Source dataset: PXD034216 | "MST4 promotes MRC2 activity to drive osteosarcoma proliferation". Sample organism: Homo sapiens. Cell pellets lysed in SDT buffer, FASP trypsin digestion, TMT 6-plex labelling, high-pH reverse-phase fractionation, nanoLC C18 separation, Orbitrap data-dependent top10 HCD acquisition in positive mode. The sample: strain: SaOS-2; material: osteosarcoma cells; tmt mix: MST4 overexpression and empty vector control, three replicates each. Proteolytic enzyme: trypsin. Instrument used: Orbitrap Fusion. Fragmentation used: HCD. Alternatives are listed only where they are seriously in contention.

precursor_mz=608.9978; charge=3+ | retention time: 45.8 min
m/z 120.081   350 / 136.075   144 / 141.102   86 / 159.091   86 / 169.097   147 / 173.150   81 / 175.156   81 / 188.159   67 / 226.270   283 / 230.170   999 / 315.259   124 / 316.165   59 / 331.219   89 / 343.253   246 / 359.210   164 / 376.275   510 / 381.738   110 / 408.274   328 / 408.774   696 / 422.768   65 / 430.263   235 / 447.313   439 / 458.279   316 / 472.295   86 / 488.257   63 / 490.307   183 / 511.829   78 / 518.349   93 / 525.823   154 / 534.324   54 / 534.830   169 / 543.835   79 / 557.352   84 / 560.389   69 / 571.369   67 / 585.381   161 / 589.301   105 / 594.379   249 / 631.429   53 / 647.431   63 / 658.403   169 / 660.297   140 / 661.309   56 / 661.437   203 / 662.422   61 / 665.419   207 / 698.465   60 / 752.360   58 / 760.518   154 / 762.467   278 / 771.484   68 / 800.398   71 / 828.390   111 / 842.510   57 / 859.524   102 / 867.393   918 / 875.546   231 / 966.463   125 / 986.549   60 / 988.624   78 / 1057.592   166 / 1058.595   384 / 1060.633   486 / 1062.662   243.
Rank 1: [+229.1629]-EETYDVPPAFAK[+229.1629] (0.99)
Mods: a TMT 6/10/11-plex tag on the N-terminus and a TMT 6/10/11-plex tag on K12
Calculated mass: 1823.9711 Da
Error: +0.3 ppm
Backbone bonds with an ion: 11 of 11
Protein: Breast cancer anti-estrogen resistance protein 1 (BCAR1, P56945)
Protein's organism: Homo sapiens
Measured neutral mass: 1823.972 Da
Annotation:
m/z 376.275: y1
m/z 447.313: y2
m/z 594.379: y3
m/z 665.419: y4
m/z 762.467: y5
m/z 381.738: y5^2
m/z 859.524: y6
m/z 430.263: y6^2
m/z 359.210: b1
m/z 488.257: b2
m/z 589.301: b3
m/z 752.360: b4
m/z 867.393: b5
m/z 966.463: b6
m/z 331.219: a1
m/z 316.165: internal PAF
m/z 120.081: immonium F
m/z 136.075: immonium Y
m/z 230.170: intact tag